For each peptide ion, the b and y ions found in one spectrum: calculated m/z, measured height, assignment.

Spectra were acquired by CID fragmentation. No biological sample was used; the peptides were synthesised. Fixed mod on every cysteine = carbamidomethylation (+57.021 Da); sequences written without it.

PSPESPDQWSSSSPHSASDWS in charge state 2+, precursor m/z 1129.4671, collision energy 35
411.187 3 b4
498.219 7 b5
595.272 4 b6
652.257 2 y6
710.299 12 b7
710.792 4 y13 2+
789.316 8 y7
803.842 2 b15 2+
838.358 7 b8
847.358 2 b16 2+
880.861 3 y16 2+
882.877 10 b17 2+
886.369 28 y8
924.377 7 y17 2+
926.393 8 b18 2+
973.401 8 y9
983.906 64 b19 2+
1024.437 12 b9
1037.425 100 y19 2+
1060.433 7 y10
1076.946 25 b20 2+
1080.941 5 y20 2+
1111.469 11 b10
1147.465 9 y11
1198.501 4 b11
1234.497 21 y12
1285.533 5 b12
1372.565 8 b13
1420.576 11 y13
1469.618 4 b14
1548.635 10 y14
1606.677 7 b15
1693.709 3 b16
1760.715 14 y16
1764.746 2 b17
1847.747 8 y17

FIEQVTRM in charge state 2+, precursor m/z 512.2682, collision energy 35
150.058 3 y1
261.160 46 b2
306.159 73 y2
317.671 5 y5 2+
382.192 10 y6 2+
390.202 11 b3
407.207 38 y3
437.743 71 b7 2+
506.276 10 y4
518.261 3 b4
617.329 19 b5
634.334 28 y5
718.377 8 b6
763.377 100 y6
874.478 25 b7
876.461 3 y7

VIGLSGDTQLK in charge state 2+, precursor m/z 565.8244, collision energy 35
213.160 18 b2
260.197 2 y2
270.181 16 b3
383.265 15 b4
388.255 1 y3
459.748 4 y9 2+
470.297 8 b5
489.303 4 y4
516.290 9 y10 2+
527.319 1 b6
604.330 3 y5
642.346 2 b7
661.352 28 y6
748.384 71 y7
861.468 6 y8
871.452 2 b9
918.489 100 y9
984.536 4 b10

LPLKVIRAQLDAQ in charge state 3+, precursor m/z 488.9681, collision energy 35
147.076 5 y1
218.114 3 y2
333.140 1 y3
410.792 3 b7 2+
446.225 4 y4
510.340 6 b9 2+
566.882 11 b10 2+
624.395 35 b11 2+
627.880 2 y11 2+
659.914 100 b12 2+
676.406 3 y12 2+